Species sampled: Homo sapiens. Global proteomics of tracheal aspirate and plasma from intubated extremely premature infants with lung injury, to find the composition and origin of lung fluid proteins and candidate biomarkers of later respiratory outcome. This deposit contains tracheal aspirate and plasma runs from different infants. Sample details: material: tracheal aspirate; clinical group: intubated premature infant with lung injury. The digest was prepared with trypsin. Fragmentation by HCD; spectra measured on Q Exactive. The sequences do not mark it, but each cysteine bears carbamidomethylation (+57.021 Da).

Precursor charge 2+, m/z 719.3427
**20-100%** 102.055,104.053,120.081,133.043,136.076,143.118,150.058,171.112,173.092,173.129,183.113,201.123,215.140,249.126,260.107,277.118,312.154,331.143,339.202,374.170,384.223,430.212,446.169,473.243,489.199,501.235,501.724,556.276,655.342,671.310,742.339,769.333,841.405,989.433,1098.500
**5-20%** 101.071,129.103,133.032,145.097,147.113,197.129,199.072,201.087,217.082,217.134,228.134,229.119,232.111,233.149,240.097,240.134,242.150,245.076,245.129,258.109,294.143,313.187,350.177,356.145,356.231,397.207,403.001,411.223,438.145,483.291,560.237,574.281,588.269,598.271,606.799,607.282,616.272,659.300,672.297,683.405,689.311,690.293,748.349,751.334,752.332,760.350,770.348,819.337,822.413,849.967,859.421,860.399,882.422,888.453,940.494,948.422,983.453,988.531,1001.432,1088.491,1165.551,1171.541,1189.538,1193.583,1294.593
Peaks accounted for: 150.058: y1 +M; 249.126: y2 +V; 350.177: y3 +T; 822.413: y7; 171.112: b2 +GI; 331.143: b3 +C; 430.212: b4 +V; 616.272: b6 +AD; 860.399: b8 +PF; 989.433: b9 +E; 1088.491: b10 +V; 1189.538: b11 +T; 598.271: b6-H2O; 1171.541: b11-H2O; 143.118: a2; 374.170: int PFE; 446.169: int CVAD; 489.199: int DPFE; 102.055: E immonium; 104.053: M immonium; 120.081: F immonium; 133.043: C(cam) immonium
Leading candidate: GICVADPFEVTVM (99%)
Modifications: only the fixed ones
Mass error: +2.0 ppm
Backbone bonds with an ion: 9 of 12
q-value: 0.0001
Source protein: Complement C3 (C3, P01024)
Species: Homo sapiens
Neutral mass: 1436.671 Da